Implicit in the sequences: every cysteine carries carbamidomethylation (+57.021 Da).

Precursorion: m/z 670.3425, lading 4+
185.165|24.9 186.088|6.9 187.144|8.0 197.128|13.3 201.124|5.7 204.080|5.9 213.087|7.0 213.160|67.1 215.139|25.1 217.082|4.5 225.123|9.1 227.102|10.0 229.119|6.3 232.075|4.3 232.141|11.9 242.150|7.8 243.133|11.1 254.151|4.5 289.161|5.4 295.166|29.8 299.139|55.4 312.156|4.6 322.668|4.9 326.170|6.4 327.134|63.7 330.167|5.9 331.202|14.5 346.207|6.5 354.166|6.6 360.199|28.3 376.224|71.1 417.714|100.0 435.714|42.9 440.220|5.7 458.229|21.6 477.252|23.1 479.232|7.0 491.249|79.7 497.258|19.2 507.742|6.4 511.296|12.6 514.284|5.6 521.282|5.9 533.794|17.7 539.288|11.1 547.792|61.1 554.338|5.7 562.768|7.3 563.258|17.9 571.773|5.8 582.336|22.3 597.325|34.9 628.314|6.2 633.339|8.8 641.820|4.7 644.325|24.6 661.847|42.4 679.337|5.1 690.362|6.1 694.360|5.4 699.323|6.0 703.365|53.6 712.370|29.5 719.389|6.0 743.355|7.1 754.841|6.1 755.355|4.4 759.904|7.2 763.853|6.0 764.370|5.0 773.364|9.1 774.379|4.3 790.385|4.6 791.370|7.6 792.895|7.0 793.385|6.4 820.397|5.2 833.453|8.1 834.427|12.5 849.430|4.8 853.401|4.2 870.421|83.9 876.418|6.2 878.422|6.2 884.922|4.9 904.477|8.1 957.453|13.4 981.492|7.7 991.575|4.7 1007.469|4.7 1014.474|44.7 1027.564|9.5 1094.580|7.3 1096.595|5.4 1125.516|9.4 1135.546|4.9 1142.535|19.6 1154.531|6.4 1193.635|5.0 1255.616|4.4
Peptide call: RPLGSAHDFLVETLQGSPEFHQGR - 0.99
Modifications: none; Share of listed intensity explained: 66%; Bond coverage: 18 of 23; Protein: Uncharacterized protein (MXAN_0144, Q1DFZ6)
Matched peaks: 232.14 (y2) | 360.20 (y3) | 497.26 (y4) | 644.33 (y5) | 322.67 (y5^2) | 773.36 (y6) | 870.42 (y7) | 435.71 (y7^2) | 957.45 (y8) | 479.23 (y8^2) | 1014.47 (y9) | 507.74 (y9^2) | 1142.54 (y10) | 571.77 (y10^2) | 1255.62 (y11) | 628.31 (y11^2) | 743.36 (y13^2) | 792.90 (y14^2) | 849.43 (y15^2) | 511.30 (b5) | 582.34 (b6) | 719.39 (b7) | 834.43 (b8) | 417.71 (b8^2) | 981.49 (b9) | 491.25 (b9^2) | 1094.58 (b10) | 547.79 (b10^2) | 1193.64 (b11) | 597.33 (b11^2) | 661.85 (b12^2) | 712.37 (b13^2) | 755.36 (y6-18) | 853.40 (y7-17) | 1125.52 (y10-17) | 562.77 (y10-18^2) | 563.26 (y10-17^2) | 703.37 (b13-18^2) | 759.90 (b14-18^2) | 554.34 (a6) | 185.17 (internal LV-28) | 186.09 (internal QG) | 187.14 (internal TL-28) | 197.13 (internal TL-18) | 201.12 (internal VE-28) | 213.16 (internal LV) | 215.14 (internal TL) | 227.10 (internal PE) | 229.12 (internal VE) | 242.15 (internal LQ) | 312.16 (internal VET-18) | 330.17 (internal VET)
Likely interfering peptide: EIELENKFENMGAQMVK [z=3] - 243.13 (b2) | 633.34 (y6) | 878.42 (y8) | 1007.47 (y9) | 1154.53 (y10)

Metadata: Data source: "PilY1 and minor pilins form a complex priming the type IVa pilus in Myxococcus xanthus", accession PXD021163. Derived from Myxococcus xanthus DK 1622. Conditions of this sample: strain: DK1622 derivative. Protein cleavage by trypsin. Acquired on Q Exactive.